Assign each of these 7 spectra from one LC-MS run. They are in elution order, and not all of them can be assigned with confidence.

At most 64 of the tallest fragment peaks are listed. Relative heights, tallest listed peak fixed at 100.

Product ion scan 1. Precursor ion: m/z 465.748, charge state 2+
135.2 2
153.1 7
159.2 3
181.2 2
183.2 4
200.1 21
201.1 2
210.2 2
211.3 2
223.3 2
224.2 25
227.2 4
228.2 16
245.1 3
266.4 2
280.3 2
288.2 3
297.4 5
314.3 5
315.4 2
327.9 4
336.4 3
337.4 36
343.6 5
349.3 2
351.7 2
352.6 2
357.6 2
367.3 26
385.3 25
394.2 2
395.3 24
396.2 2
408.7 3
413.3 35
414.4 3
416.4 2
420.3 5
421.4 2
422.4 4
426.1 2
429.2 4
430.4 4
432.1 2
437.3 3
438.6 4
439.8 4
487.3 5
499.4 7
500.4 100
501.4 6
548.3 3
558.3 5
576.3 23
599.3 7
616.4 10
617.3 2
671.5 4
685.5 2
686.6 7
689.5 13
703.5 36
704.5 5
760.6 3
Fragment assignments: 153.1 = y1+ | 224.2 = y2+ | 337.4 = y3+ | 500.4 = y4+ | 686.6 = y6+ | 245.1 = b2+ | 227.2 = b2-H2O+ | 228.2 = b2-NH3+ | 314.3 = b3-H2O+ | 413.3 = b4-H2O+ | 576.3 = b5-H2O+ | 689.5 = b6-H2O+ | 760.6 = b7-H2O+ | 414.4 = b4-H2O+ M+1 | 501.4 = y4+ M+1
Candidates:
- EDSVYLAK[+6.0201], probability 99%
Monoisotopic mass: 929.4801 Da
Bond coverage: 5 of 7
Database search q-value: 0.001

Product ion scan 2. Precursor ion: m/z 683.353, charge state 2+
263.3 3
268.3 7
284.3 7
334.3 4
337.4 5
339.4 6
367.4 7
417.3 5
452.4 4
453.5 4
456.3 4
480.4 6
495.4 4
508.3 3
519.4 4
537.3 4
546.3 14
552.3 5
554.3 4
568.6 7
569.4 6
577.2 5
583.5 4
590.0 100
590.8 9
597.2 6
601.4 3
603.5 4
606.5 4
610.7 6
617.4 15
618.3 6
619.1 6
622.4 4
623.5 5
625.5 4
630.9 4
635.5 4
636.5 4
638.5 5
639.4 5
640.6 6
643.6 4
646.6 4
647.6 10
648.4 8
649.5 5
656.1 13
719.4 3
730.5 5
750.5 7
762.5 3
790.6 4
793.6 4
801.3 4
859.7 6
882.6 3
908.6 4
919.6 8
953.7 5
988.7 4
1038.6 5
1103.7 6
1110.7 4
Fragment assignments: 719.4 = y6+ | 790.6 = y7+ | 919.6 = y8+ | 1103.7 = y10+ | 263.3 = b2+ | 334.3 = b3+ | 647.6 = b6+ | 908.6 = b8+ | 601.4 = y5-NH3+ | 730.5 = b7-H2O+
Candidates:
- VYAIEATC[+57.0215]HAPK[+6.0201], probability 50%

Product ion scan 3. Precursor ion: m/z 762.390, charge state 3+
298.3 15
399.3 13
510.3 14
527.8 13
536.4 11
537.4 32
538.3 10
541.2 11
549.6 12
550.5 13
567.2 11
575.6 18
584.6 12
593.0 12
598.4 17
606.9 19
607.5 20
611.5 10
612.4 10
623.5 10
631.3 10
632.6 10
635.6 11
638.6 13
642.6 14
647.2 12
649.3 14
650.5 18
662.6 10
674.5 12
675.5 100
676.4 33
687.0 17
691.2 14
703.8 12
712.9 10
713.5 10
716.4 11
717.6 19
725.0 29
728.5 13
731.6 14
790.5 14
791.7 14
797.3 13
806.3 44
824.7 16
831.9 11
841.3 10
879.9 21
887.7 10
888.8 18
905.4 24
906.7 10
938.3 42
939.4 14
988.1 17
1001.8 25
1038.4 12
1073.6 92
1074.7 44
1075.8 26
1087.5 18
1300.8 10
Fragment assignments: 675.5 = y5+ | 790.5 = y6+ | 905.4 = y7+ | 1073.6 = y9+ | 537.4 = y9++ | 824.7 = y14++ | 888.8 = y15++ | 938.3 = y16++ | 1038.4 = y18++ | 638.6 = b6+ | 887.7 = b8+ | 1001.8 = b9+ | 606.9 = b11++ | 691.2 = b13++ | 806.3 = b15++ | 298.3 = y2-H2O+ | 676.4 = y5+ M+1 | 1074.7 = y9+ M+1
Candidates:
- IPTVVQDK[+6.0201]NPNPADDPDFYK[+6.0201], probability 99%
Monoisotopic mass: 2284.1414 Da
Bond coverage: 10 of 19
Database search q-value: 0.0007

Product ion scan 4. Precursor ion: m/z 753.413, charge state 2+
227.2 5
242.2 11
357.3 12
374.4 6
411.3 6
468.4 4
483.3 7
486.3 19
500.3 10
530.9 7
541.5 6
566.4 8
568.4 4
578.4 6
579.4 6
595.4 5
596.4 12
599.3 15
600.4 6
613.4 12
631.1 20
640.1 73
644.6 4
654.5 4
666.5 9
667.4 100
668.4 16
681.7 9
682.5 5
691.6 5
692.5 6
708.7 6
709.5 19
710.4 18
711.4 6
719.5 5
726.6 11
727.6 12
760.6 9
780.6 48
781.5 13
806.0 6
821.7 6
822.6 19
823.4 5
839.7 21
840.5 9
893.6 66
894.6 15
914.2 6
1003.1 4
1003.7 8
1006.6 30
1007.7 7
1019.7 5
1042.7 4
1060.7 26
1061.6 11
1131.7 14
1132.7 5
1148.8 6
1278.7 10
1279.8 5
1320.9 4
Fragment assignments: 667.4 = y6+ | 780.6 = y7+ | 893.6 = y8+ | 1006.6 = y9+ | 1320.9 = y12+ | 500.3 = b5+ | 613.4 = b6+ | 726.6 = b7+ | 839.7 = b8+ | 483.3 = b5-NH3+ | 595.4 = b6-H2O+ | 596.4 = b6-NH3+ | 709.5 = b7-NH3+ | 821.7 = b8-H2O+ | 822.6 = b8-NH3+ | 668.4 = y6+ M+1 | 781.5 = y7+ M+1 | 823.4 = b8-NH3+ M+1 | 840.5 = b8+ M+1 | 894.6 = y8+ M+1 | 1007.7 = y9+ M+1
Candidates:
- GQSNLILLPNSTDK[+6.0201], probability 80%

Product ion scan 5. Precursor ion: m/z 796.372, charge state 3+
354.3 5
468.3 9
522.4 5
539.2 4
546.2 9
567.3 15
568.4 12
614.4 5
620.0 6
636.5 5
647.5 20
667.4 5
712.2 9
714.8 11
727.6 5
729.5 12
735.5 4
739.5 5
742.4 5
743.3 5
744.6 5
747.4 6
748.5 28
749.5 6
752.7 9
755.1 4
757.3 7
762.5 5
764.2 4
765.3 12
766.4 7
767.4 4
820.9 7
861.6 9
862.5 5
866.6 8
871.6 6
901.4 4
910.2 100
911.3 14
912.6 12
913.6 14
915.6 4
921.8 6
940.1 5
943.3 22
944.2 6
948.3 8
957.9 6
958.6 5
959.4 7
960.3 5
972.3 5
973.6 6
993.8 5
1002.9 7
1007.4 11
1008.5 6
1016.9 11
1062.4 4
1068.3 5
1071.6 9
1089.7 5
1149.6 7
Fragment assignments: 546.2 = y5+ | 647.5 = y6+ | 748.5 = y7+ | 861.6 = y8+ | 1089.7 = y10+ | 866.6 = y17++ | 948.3 = y18++ | 913.6 = b7+ | 1071.6 = b9+ | 614.4 = b11++ | 912.6 = b17-H2O++ | 749.5 = y7+ M+1 | 862.5 = y8+ M+1
Candidates:
- VETYYQESAGVADLITTC[+57.0215]SGGR[+10.0083], probability 90%
Monoisotopic mass: 2386.0986 Da
Bond coverage: 10 of 21
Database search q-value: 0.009

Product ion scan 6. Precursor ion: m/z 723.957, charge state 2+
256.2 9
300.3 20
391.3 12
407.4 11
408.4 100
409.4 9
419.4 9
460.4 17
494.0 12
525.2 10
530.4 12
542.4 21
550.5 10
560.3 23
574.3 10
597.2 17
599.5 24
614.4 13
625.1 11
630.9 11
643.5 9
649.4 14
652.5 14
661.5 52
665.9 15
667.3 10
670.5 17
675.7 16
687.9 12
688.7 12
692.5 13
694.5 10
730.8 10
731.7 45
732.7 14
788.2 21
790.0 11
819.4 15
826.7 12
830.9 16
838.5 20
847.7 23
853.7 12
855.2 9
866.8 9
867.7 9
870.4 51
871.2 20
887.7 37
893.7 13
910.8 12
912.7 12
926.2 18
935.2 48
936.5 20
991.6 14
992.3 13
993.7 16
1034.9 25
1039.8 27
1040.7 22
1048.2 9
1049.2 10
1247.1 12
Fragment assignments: 408.4 = y4+ | 731.7 = y7+ | 887.7 = y9+ | 1034.9 = y10+ | 300.3 = b3+ | 1039.8 = b10+ | 391.3 = y4-NH3+ | 599.5 = b6-H2O+ | 409.4 = y4+ M+1 | 732.7 = y7+ M+1 | 1040.7 = b10+ M+1
Candidates:
- SVILFGVPLIPGTK[+6.0201], probability 99%
Monoisotopic mass: 1445.8953 Da
Bond coverage: 5 of 13
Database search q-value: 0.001

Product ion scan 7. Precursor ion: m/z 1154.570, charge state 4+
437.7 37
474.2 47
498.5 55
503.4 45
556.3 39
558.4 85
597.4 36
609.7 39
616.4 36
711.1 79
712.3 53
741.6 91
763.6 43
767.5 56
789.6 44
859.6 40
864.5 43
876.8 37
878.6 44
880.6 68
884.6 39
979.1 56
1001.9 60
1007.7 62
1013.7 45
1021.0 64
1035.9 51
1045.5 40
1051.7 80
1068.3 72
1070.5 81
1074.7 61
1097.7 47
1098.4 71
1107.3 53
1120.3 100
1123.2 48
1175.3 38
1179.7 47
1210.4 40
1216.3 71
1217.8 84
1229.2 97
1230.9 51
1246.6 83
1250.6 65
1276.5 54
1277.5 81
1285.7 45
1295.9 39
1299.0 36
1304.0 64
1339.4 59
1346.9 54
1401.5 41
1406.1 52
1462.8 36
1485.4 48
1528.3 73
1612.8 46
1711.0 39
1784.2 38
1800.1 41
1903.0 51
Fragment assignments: no ion series assigned
Candidates: no confident match

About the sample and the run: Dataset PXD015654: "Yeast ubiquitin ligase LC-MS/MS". The sample was taken from Saccharomyces cerevisiae. SILAC light/heavy Lys/Arg cultures mixed 1:1, glass-bead lysis under denaturing conditions, Ni-NTA enrichment of ubiquitin conjugates, 10% SDS-PAGE gel slices, in-gel trypsin digestion; LC-MS/MS on LTQ Orbitrap Velos. Conditions of this sample: material: cells; medium: synthetic complete medium (SILAC light/heavy); time: early logarithmic phase. The digest was prepared with trypsin. Fragmentation: CID; instrument: LTQ Orbitrap Velos. Fragment tolerance: 0.5 m/z.